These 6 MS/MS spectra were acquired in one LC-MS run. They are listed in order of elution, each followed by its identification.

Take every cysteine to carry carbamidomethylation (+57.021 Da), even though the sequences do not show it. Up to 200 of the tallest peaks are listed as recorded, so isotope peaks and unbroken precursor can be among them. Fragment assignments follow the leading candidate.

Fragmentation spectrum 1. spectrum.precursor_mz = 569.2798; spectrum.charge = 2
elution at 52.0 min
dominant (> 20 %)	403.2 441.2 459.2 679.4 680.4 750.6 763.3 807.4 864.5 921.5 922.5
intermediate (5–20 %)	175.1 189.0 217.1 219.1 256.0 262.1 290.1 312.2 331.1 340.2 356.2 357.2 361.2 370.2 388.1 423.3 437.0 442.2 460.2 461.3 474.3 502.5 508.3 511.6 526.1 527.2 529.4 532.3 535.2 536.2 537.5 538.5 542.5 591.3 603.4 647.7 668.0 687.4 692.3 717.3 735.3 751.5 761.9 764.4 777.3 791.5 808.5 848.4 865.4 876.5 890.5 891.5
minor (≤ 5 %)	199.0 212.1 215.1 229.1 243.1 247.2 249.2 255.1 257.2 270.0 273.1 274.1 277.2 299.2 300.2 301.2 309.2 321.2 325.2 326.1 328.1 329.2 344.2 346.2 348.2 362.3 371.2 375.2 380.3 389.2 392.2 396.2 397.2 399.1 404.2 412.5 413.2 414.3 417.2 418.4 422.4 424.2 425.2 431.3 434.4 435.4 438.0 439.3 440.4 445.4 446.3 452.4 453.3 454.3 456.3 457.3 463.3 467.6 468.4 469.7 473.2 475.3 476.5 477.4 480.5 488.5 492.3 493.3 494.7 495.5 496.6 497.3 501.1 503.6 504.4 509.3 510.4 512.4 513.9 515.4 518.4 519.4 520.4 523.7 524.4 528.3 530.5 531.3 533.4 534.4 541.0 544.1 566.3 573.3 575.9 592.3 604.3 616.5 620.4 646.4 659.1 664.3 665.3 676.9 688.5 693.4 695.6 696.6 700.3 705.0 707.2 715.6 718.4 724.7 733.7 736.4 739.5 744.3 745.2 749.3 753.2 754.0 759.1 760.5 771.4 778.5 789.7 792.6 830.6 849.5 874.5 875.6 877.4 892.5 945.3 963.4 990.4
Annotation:
m/z 175.1: y1+
m/z 290.1: y2+
m/z 403.2: y3+
m/z 566.3: y4+
m/z 679.4: y5+
m/z 750.6: y6+
m/z 807.4: y7+
m/z 864.5: y8+
m/z 921.5: y9+
m/z 461.3: y9++
m/z 217.1: b2+
m/z 331.1: b4+
m/z 388.1: b5+
m/z 459.2: b6+
m/z 735.3: b8+
m/z 848.4: b9+
m/z 963.4: b10+
m/z 199.0: b2-H2O+
m/z 256.0: b3-H2O+
m/z 441.2: b6-H2O+
m/z 717.3: b8-H2O+
m/z 389.2: b5+ M+1
m/z 442.2: b6-H2O+ M+1
m/z 460.2: b6+ M+1
m/z 680.4: y5+ M+1
m/z 718.4: b8-H2O+ M+1
m/z 736.4: b8+ M+1
m/z 751.5: y6+ M+1
m/z 808.5: y7+ M+1
m/z 849.5: b9+ M+1
m/z 865.4: y8+ M+1
m/z 922.5: y9+ M+1
What it could be:
- DTGGGAIYLDR - high, 99%
Modifications: none; Calculated monoisotopic mass: 1136.5462 Da; Species: Mesomycoplasma hyopneumoniae; Precursor neutral mass: 1136.545 Da; Stretches of unproven order: D1-T2

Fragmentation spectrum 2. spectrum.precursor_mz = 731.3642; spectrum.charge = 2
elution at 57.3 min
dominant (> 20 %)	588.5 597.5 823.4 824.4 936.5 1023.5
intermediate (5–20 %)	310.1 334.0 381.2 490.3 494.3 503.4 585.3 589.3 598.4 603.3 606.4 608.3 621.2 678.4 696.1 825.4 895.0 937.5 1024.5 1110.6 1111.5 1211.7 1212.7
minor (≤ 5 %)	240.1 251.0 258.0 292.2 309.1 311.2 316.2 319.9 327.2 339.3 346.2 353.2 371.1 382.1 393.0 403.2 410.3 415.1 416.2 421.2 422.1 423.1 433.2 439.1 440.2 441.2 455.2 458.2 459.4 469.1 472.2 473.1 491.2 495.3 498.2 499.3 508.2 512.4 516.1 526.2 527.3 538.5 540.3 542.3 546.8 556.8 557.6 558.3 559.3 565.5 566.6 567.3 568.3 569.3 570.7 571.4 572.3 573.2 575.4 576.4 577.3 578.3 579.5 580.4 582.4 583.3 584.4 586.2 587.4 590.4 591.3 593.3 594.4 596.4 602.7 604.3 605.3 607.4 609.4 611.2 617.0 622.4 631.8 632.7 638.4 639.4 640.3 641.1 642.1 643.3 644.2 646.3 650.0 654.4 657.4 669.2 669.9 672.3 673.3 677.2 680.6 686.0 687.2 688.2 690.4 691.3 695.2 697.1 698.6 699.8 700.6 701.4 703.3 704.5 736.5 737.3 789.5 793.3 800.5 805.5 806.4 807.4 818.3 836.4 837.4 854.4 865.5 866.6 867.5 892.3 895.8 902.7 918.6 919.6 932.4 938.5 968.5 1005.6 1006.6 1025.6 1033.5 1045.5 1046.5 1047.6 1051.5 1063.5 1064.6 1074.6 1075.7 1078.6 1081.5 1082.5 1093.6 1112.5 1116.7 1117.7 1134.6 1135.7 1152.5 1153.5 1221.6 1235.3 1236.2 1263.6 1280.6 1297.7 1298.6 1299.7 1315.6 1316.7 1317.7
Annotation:
m/z 310.1: y2+
m/z 381.2: y3+
m/z 494.3: y4+
m/z 608.3: y5+
m/z 736.5: y6+
m/z 823.4: y7+
m/z 936.5: y8+
m/z 1023.5: y9+
m/z 1110.6: y10+
m/z 1211.7: y11+
m/z 606.4: y11++
m/z 251.0: b2+
m/z 639.4: b6+
m/z 854.4: b8+
m/z 1081.5: b10+
m/z 1152.5: b11+
m/z 1315.6: b12+
m/z 805.5: y7-H2O+
m/z 806.4: y7-NH3+
m/z 597.5: y11-H2O++
m/z 334.0: b3-H2O+
m/z 421.2: b4-H2O+
m/z 508.2: b5-H2O+
m/z 621.2: b6-H2O+
m/z 836.4: b8-H2O+
m/z 1063.5: b10-H2O+
m/z 1134.6: b11-H2O+
m/z 1297.7: b12-H2O+
m/z 498.2: a5+
m/z 382.1: y3+ M+1
m/z 609.4: y5+ M+1
m/z 640.3: b6+ M+1
m/z 737.3: y6+ M+1
m/z 807.4: y7-NH3+ M+1
m/z 824.4: y7+ M+1
m/z 837.4: b8-H2O+ M+1
m/z 937.5: y8+ M+1
m/z 1024.5: y9+ M+1
m/z 1064.6: b10-H2O+ M+1
m/z 1082.5: b10+ M+1
m/z 1111.5: y10+ M+1
m/z 1135.7: b11-H2O+ M+1
m/z 1153.5: b11+ M+1
m/z 1212.7: y11+ M+1
m/z 1316.7: b12+ M+1
What it could be:
- YSTSSISQNLAYK - high, 99%
Modifications: none; Calculated monoisotopic mass: 1460.7147 Da; Species: Mesomycoplasma hyopneumoniae; Precursor neutral mass: 1460.714 Da; Stretches of unproven order: Y1-S2

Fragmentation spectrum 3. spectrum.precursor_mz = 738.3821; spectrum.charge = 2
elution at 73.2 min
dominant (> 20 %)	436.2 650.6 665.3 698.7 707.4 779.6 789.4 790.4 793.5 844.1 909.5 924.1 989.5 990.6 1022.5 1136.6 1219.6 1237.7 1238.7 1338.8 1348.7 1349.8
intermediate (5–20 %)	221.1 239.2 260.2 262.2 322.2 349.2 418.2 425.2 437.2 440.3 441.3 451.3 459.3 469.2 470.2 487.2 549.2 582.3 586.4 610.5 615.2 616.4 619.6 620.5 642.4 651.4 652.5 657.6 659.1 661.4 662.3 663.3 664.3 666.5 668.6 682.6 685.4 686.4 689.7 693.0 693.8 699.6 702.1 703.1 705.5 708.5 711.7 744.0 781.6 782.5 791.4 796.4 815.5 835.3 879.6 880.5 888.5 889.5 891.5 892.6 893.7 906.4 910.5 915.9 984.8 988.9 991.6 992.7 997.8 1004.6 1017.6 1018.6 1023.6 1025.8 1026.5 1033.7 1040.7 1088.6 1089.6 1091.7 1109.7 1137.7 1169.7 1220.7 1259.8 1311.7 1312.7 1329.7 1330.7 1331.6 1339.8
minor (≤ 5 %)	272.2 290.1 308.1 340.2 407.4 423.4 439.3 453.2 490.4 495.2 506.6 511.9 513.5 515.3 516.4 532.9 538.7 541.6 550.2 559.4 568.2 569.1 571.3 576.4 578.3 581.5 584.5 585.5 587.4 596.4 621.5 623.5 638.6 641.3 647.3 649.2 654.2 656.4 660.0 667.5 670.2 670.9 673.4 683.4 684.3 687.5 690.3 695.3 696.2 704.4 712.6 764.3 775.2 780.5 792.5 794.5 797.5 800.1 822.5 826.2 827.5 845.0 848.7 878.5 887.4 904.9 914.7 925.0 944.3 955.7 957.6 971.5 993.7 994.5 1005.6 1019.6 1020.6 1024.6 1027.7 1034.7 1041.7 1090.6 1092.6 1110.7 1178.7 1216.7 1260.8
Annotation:
m/z 262.2: y2+
m/z 349.2: y3+
m/z 436.2: y4+
m/z 549.2: y5+
m/z 662.3: y6+
m/z 793.5: y7+
m/z 989.5: y9+
m/z 1136.6: y10+
m/z 1237.7: y11+
m/z 619.6: y11++
m/z 1338.8: y12+
m/z 239.2: b2+
m/z 340.2: b3+
m/z 487.2: b4+
m/z 1040.7: b9+
m/z 1329.7: b12+
m/z 418.2: y4-H2O+
m/z 971.5: y9-H2O+
m/z 1219.6: y11-H2O+
m/z 221.1: b2-H2O+
m/z 322.2: b3-H2O+
m/z 469.2: b4-H2O+
m/z 665.3: b6-H2O+
m/z 796.4: b7-H2O+
m/z 909.5: b8-H2O+
m/z 1022.5: b9-H2O+
m/z 1311.7: b12-H2O+
m/z 437.2: y4+ M+1
m/z 550.2: y5+ M+1
m/z 666.5: b6-H2O+ M+1
m/z 794.5: y7+ M+1
m/z 797.5: b7-H2O+ M+1
m/z 910.5: b8-H2O+ M+1
m/z 990.6: y9+ M+1
m/z 1023.6: b9-H2O+ M+1
m/z 1041.7: b9+ M+1
m/z 1137.7: y10+ M+1
m/z 1220.7: y11-H2O+ M+1
m/z 1238.7: y11+ M+1
m/z 1312.7: b12-H2O+ M+1
m/z 1339.8: y12+ M+1
What it could be:
- HTTFPVMLISSDK - high, 99%
Modifications: none; Calculated monoisotopic mass: 1474.7490 Da; Species: Mesomycoplasma hyopneumoniae; Precursor neutral mass: 1474.750 Da; Stretches of unproven order: P5-V6

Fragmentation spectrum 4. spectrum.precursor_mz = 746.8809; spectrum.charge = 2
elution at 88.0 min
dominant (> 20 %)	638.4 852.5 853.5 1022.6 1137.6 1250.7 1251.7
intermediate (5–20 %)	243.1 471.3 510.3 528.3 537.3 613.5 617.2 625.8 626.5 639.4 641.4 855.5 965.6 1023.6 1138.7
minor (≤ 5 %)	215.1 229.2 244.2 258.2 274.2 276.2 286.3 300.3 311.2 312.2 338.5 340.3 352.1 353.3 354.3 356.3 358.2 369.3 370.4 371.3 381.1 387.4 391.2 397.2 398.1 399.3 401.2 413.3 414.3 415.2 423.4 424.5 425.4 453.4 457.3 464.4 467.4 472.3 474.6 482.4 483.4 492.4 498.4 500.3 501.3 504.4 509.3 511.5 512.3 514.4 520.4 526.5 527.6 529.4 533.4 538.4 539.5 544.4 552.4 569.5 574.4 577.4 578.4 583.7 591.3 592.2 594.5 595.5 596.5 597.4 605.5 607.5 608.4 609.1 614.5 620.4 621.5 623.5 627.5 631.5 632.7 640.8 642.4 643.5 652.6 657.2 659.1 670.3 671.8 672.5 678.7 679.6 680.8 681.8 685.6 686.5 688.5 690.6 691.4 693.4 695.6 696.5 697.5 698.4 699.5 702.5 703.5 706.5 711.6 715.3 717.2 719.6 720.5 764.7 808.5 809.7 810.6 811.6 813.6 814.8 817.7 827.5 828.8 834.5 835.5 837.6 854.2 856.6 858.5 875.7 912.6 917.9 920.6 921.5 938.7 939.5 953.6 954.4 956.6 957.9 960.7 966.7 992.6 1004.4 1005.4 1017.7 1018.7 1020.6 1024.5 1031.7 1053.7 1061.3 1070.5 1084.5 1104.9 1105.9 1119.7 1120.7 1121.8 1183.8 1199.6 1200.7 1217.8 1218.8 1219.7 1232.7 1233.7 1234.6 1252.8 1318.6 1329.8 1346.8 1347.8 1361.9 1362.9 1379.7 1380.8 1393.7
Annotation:
m/z 423.4: y3+
m/z 537.3: y4+
m/z 638.4: y5+
m/z 852.5: y7+
m/z 965.6: y8+
m/z 1022.6: y9+
m/z 1137.6: y10+
m/z 1250.7: y11+
m/z 625.8: y11++
m/z 1379.7: y12+
m/z 690.6: y12++
m/z 243.1: b2+
m/z 356.3: b3+
m/z 471.3: b4+
m/z 528.3: b5+
m/z 641.4: b6+
m/z 855.5: b8+
m/z 956.6: b9+
m/z 1070.5: b10+
m/z 1217.8: b11+
m/z 1346.8: b12+
m/z 258.2: y2-H2O+
m/z 720.5: y6-NH3+
m/z 835.5: y7-NH3+
m/z 1232.7: y11-H2O+
m/z 1233.7: y11-NH3+
m/z 510.3: b5-H2O+
m/z 623.5: b6-H2O+
m/z 938.7: b9-H2O+
m/z 215.1: a2+
m/z 500.3: a5+
m/z 613.5: a6+
m/z 424.5: y3+ M+1
m/z 472.3: b4+ M+1
m/z 511.5: b5-H2O+ M+1
m/z 529.4: b5+ M+1
m/z 538.4: y4+ M+1
m/z 639.4: y5+ M+1
m/z 642.4: b6+ M+1
m/z 853.5: y7+ M+1
m/z 856.6: b8+ M+1
m/z 939.5: b9-H2O+ M+1
m/z 966.7: y8+ M+1
m/z 1023.6: y9+ M+1
m/z 1138.7: y10+ M+1
m/z 1218.8: b11+ M+1
m/z 1234.6: y11-NH3+ M+1
m/z 1251.7: y11+ M+1
m/z 1347.8: b12+ M+1
m/z 1380.8: y12+ M+1
What it could be:
- IEIDGIDVTNFEK - high, 99%
Modifications: none; Calculated monoisotopic mass: 1491.7457 Da; Precursor neutral mass: 1491.747 Da; Stretches of unproven order: D7-V8

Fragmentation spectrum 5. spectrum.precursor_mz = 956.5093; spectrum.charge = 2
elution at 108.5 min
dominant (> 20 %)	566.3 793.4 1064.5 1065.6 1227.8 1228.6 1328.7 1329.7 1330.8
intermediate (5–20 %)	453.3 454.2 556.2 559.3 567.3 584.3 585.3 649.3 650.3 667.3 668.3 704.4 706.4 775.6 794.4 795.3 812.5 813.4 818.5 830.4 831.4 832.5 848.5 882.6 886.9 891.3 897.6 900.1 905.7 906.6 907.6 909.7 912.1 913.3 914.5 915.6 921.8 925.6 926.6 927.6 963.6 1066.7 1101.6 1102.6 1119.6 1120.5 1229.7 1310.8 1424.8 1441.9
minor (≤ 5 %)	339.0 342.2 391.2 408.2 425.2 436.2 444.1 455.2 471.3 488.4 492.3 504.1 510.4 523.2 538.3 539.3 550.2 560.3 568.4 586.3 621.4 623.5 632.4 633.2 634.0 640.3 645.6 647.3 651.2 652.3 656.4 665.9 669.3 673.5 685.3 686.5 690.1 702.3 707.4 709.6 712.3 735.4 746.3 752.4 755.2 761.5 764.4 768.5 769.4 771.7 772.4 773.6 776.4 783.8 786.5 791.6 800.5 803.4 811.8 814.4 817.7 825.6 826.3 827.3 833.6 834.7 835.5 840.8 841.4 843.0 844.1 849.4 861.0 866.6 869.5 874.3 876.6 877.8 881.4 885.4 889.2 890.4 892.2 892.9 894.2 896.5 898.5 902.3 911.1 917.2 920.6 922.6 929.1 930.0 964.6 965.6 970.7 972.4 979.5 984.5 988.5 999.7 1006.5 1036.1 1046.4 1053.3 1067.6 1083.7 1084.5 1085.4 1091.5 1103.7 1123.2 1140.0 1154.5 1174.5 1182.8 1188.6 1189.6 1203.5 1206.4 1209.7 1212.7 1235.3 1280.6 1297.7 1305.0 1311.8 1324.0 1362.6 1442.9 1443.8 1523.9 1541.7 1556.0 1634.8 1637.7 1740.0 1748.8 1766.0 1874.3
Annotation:
m/z 488.4: y4+
m/z 559.3: y5+
m/z 706.4: y6+
m/z 793.4: y7+
m/z 906.6: y8+
m/z 963.6: y9+
m/z 1064.5: y10+
m/z 1227.8: y11+
m/z 1328.7: y12+
m/z 1441.9: y13+
m/z 584.3: b5+
m/z 685.3: b6+
m/z 1006.5: b9+
m/z 1119.6: b10+
m/z 453.3: b4-H2O+
m/z 566.3: b5-H2O+
m/z 667.3: b6-H2O+
m/z 668.3: b6-NH3+
m/z 830.4: b7-H2O+
m/z 988.5: b9-H2O+
m/z 1101.6: b10-H2O+
m/z 1188.6: b11-H2O+
m/z 1634.8: b15-H2O+
m/z 560.3: y5+ M+1
m/z 585.3: b5+ M+1
m/z 669.3: b6-NH3+ M+1
m/z 707.4: y6+ M+1
m/z 794.4: y7+ M+1
m/z 907.6: y8+ M+1
m/z 964.6: y9+ M+1
m/z 1065.6: y10+ M+1
m/z 1120.5: b10+ M+1
m/z 1228.6: y11+ M+1
m/z 1329.7: y12+ M+1
m/z 1442.9: y13+ M+1
What it could be:
- ELNNITYTGISFADLLK - high, 99%
Modifications: none; Calculated monoisotopic mass: 1910.9989 Da; Species: Mesomycoplasma hyopneumoniae; Precursor neutral mass: 1911.004 Da; Stretches of unproven order: E1-N4, D14-K17

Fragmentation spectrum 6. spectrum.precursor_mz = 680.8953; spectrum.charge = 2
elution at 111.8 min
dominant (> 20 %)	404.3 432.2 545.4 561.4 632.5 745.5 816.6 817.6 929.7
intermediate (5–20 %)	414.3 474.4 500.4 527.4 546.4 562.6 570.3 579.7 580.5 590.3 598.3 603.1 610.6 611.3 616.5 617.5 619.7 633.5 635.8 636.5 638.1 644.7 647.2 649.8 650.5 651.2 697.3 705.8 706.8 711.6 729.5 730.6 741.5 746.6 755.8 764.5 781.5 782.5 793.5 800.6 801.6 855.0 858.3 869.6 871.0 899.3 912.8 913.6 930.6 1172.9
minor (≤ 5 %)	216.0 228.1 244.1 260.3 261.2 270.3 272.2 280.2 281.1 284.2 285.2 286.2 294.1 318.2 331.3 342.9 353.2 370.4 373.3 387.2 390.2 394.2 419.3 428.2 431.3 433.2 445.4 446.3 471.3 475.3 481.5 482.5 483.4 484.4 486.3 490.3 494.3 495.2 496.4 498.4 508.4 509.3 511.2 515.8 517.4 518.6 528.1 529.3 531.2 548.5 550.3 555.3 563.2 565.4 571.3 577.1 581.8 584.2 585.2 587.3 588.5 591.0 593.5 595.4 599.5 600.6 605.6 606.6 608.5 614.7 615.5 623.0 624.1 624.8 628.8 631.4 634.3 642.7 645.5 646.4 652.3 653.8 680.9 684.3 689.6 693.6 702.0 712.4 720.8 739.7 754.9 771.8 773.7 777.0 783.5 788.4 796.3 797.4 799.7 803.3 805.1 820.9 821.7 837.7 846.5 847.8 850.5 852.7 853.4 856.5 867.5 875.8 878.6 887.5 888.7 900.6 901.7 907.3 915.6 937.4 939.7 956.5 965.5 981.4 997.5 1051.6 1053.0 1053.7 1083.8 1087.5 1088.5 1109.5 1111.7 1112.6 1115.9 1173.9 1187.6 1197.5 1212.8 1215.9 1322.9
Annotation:
m/z 260.3: y2+
m/z 474.4: y4+
m/z 561.4: y5+
m/z 632.5: y6+
m/z 745.5: y7+
m/z 816.6: y8+
m/z 929.7: y9+
m/z 432.2: b4+
m/z 545.4: b5+
m/z 616.5: b6+
m/z 729.5: b7+
m/z 800.6: b8+
m/z 887.5: b9+
m/z 414.3: b4-H2O+
m/z 527.4: b5-H2O+
m/z 598.3: b6-H2O+
m/z 711.6: b7-H2O+
m/z 782.5: b8-H2O+
m/z 869.6: b9-H2O+
m/z 404.3: a4+
m/z 517.4: a5+
m/z 433.2: b4+ M+1
m/z 475.3: y4+ M+1
m/z 546.4: b5+ M+1
m/z 562.6: y5+ M+1
m/z 599.5: b6-H2O+ M+1
m/z 617.5: b6+ M+1
m/z 633.5: y6+ M+1
m/z 712.4: b7-H2O+ M+1
m/z 746.6: y7+ M+1
m/z 783.5: b8-H2O+ M+1
m/z 801.6: b8+ M+1
m/z 817.6: y8+ M+1
m/z 930.6: y9+ M+1
What it could be:
- TSGWIALASTILK - high, 99%
Modifications: none; Calculated monoisotopic mass: 1359.7762 Da; Species: Mesomycoplasma hyopneumoniae; Precursor neutral mass: 1359.776 Da; Stretches of unproven order: T1-W4, T10-I11, L12-K13

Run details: Species in the dataset: Mesomycoplasma hyopneumoniae 232 and Mycoplasma feriruminatoris. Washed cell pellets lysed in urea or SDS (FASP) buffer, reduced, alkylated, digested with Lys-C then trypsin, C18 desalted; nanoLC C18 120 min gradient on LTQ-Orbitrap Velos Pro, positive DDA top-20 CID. Sample details: strain: 232; material: cells; medium: Hayflick medium without glucose with 0.5% sodium pyruvate; time: 48 h growth. The proteins underwent trypsin digestion. Which instrument and fragmentation? LTQ Orbitrap Velos and CID. Fragment masses are of low resolution, good to about 0.5 m/z.